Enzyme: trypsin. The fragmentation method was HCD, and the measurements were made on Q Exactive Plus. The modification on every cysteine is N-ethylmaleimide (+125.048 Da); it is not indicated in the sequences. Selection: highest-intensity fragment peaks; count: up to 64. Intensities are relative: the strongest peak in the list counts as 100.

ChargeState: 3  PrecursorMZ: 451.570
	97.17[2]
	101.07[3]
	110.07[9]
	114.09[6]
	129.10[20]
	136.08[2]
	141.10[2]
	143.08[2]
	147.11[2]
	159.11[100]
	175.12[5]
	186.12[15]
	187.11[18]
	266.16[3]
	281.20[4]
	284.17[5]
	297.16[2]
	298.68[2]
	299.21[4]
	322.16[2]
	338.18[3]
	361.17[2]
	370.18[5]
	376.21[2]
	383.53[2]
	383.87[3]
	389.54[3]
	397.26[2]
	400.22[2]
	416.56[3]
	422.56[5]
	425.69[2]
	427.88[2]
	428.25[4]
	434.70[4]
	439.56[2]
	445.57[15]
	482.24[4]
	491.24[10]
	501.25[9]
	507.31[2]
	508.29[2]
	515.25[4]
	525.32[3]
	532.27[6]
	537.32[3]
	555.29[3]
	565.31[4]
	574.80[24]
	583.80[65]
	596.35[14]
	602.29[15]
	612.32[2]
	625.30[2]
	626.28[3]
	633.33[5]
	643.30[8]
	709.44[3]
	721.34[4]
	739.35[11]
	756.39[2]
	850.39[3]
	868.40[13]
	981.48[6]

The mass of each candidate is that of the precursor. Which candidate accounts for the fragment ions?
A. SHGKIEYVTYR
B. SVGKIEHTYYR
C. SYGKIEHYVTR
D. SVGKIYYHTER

B, peptide SVGKIEHTYYR. In terms of matched b and y ions, the counts are 3 for A, 15 for B, 3 for C and 9 for D.

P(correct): 0.99
Matched peaks: 110.07 = immonium H, 136.08 = immonium Y, 159.11 = a2, 175.12 = y1, 186.12 = int GK, 187.11 = b2, 299.21 = int GKI, 338.18 = y2, 361.17 = y5-H2O++, 370.18 = y5++, 376.21 = b7++, 389.54 = y9+++, 422.56 = y10+++, 425.69 = y6-H2O++, 428.25 = int GKIE, 434.70 = y6++, 445.57 = parent-H2O+++, 482.24 = y7-H2O++, 491.24 = y7++, 501.25 = y3, 508.29 = int KIEH, 555.29 = y8++, 574.80 = y9-H2O++, 583.80 = y9++, 602.29 = y4, 633.33 = y10++, 721.34 = y5-H2O, 739.35 = y5, 850.39 = y6-H2O, 868.40 = y6, 981.48 = y7
Probable second peptide in the scan: KAAEDQLAQIHK/3 at m/z 451.25, with 147.11 = y1, 284.17 = y2, 397.26 = y3, 400.22 = b4, 515.25 = b5, 525.32 = y4, 596.35 = y5, 643.30 = b6, 709.44 = y6, 756.39 = b7